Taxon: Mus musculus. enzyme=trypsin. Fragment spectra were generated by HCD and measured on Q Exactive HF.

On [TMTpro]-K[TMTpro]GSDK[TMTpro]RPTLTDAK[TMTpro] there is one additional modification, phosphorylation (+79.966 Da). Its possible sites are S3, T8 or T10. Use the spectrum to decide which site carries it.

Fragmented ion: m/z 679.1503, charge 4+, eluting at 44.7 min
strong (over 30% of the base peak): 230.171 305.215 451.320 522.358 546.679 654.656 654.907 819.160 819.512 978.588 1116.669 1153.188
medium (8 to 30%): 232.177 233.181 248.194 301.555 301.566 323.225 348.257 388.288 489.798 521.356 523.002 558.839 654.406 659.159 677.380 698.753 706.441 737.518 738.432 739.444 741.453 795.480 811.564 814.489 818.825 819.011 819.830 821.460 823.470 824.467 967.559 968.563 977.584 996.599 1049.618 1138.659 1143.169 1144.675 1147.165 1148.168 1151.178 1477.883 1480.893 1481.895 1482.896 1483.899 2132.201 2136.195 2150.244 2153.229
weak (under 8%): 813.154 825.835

The modification lies on S3, hence [TMTpro]-K[TMTpro]GS[Phospho]DK[TMTpro]RPTLTDAK[TMTpro]. Looking at y9^3+ at 546.679, y9^2+ at 819.512 and y7 at 1049.618, the match is with S3, not with T8. The ions y9^3+ at 546.679, y9^2+ at 819.512 and y7 at 1049.618 fit S3 and not T10.

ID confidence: confident
Assignments: 305.215 -> cleaved tag; 451.320 -> y1; 489.798 -> b4-98^2+; 522.358 -> y2; 546.679 -> y9^3+; 654.656 -> p-98^4+; 654.907 -> p-98^4+ 13C; 737.518 -> b1; 738.432 -> y4; 819.512 -> y9^2+; 978.588 -> b4-98; 1049.618 -> y7